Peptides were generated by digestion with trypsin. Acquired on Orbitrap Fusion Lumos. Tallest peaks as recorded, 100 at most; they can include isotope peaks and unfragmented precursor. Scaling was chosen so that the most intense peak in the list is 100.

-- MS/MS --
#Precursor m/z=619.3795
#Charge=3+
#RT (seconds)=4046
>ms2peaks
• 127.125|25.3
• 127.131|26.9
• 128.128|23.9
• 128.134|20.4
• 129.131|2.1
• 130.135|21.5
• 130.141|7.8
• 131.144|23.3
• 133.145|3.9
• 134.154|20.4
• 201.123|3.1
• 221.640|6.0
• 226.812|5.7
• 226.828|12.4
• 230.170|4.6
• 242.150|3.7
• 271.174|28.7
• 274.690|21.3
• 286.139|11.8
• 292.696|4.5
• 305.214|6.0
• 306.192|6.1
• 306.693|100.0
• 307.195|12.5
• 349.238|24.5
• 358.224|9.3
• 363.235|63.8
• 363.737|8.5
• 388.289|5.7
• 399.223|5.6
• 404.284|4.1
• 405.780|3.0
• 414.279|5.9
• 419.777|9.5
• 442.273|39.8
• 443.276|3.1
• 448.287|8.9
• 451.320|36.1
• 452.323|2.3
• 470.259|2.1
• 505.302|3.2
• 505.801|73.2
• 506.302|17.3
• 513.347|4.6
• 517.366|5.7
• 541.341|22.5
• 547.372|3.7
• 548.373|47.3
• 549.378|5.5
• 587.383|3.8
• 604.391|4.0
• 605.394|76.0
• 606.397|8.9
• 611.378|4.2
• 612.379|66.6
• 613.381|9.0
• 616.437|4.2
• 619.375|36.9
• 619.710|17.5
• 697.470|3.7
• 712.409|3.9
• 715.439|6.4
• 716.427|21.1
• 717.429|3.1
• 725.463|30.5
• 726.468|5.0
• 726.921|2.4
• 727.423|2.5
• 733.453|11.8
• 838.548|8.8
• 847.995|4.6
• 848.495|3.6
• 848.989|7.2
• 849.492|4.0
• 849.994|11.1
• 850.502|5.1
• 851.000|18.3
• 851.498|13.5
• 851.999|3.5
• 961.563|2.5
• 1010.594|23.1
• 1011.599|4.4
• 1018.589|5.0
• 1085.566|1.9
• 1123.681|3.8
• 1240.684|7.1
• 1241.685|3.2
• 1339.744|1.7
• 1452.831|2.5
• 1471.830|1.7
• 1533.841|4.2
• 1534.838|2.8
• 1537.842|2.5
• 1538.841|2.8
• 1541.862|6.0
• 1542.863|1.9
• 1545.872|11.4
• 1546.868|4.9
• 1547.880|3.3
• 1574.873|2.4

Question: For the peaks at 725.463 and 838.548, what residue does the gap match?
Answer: Gap 113.085: leucine or isoleucine (L/I), residue mass 113.084.

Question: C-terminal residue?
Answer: K, that is, lysine.

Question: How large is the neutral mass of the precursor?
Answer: It is 1855.117 Da, since (m/z − 1.00728) × 3 gives that value.

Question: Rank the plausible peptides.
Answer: (tmtpro)-HVAILGDLQGPK(tmtpro)
Confidence: very high, 99%
Close rivals: none

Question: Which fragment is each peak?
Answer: reporter ion 127.125 | reporter ion 127.131 | reporter ion 128.128 | reporter ion 128.134 | reporter ion 129.131 | reporter ion 130.135 | reporter ion 130.141 | reporter ion 131.144 | reporter ion 133.145 | reporter ion 134.154 | b1++ 221.640 | int LQ 242.150 | b2++ 271.174 | y2++ 274.690 | int LGD 286.139 | intact tag 305.214 | b3++ 306.693 | b3++ isotope 307.195 | b4++ 363.235 | b4++ isotope 363.737 | int ILGD 399.223 | a1 414.279 | b5++ 419.777 | b1 442.273 | b1 isotope 443.276 | b6++ 448.287 | y1 451.320 | y1 isotope 452.323 | b7++ 505.801 | b7++ isotope 506.302 | a2 513.347 | b2 541.341 | y2 548.373 | y2 isotope 549.378 | y3-H2O 587.383 | y3 605.394 | y3 isotope 606.397 | b3 612.379 | b3 isotope 613.381 | a4 697.470 | y4-H2O 715.439 | y4-NH3 716.427 | y4-NH3 isotope 717.429 | b4 725.463 | b4 isotope 726.468 | y4 733.453 | b5 838.548 | y6 961.563 | b7 1010.594 | b7 isotope 1011.599 | y7 1018.589 | b8 1123.681

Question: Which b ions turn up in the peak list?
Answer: b1, b2, b3, b4, b5, b6, b7 and b8.

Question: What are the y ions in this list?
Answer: y1, y2, y3, y4, y6 and y7.